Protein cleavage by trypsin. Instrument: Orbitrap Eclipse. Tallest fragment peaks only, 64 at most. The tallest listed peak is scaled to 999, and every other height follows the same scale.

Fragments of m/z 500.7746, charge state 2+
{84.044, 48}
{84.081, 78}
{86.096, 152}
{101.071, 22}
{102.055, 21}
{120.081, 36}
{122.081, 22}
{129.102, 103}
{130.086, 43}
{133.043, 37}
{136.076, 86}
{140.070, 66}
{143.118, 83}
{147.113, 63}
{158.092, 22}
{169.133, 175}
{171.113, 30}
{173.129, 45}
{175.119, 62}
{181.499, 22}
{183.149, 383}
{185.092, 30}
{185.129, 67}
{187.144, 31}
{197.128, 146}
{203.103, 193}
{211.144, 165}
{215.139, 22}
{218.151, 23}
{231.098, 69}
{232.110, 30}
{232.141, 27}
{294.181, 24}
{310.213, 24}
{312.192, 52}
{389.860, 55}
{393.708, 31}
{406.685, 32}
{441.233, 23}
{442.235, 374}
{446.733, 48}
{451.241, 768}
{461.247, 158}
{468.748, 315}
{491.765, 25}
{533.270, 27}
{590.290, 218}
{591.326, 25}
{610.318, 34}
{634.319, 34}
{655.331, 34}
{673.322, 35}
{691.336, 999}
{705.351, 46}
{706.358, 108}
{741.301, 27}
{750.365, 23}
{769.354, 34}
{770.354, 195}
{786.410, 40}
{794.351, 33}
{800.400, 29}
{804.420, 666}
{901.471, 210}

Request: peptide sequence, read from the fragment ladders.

Charge 2+ and m/z 500.7746 put the neutral mass of the precursor at 999.535 Da.

Series: y; read from: C-terminus; start: water plus a proton (19.018):
y1 175.119: +156.101 = R
y2 232.141: +57.022 = G
y4 461.247: +229.106 = a gap that could be Q + T
y5 590.290: +129.043 = E
y6 691.336: +101.046 = T
y7 804.420: +113.084 = L/I
y8 901.471: +97.051 = P
Final y -> MH+: 99.07 = V

b series, N-terminal residue first, counted from a proton (1.007):
b2 197.128: +196.121 = a gap that could be P + V
b3 310.213: +113.085 = L/I

Sequence with mass gaps: VPLTE<gap 229.106>GR. Each L may be isoleucine.

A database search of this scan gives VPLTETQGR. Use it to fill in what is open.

229.106 Da is TQ, whose residues add up to 229.106.
The whole peptide comes to 999.535 Da, against 999.535 measured.

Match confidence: 99%
Peak annotations: 84.044 [imm E-H2O]; 86.096 [imm L/I]; 101.071 [imm Q]; 102.055 [imm E]; 158.092 [y1-NH3]; 169.133 [a2]; 175.119 [y1]; 183.149 [internal PL-CO]; 187.144 [internal LT-CO]; 197.128 [b2]; 203.103 [internal TE-CO]; 211.144 [internal PL]; 215.139 [internal LT]; 231.098 [internal TE]; 232.141 [y2]; 294.181 [internal PLT-H2O]; 310.213 [b3]; 312.192 [internal PLT]; 393.708 [y7-H2O^2]; 441.233 [internal PLTE]; 442.235 [y8-H2O^2]; 451.241 [y8^2]; 461.247 [y4]; 491.765 [precursor-H2O^2]; 590.290 [y5]; 673.322 [y6-H2O]; 691.336 [y6]; 786.410 [y7-H2O]; 804.420 [y7]; 901.471 [y8]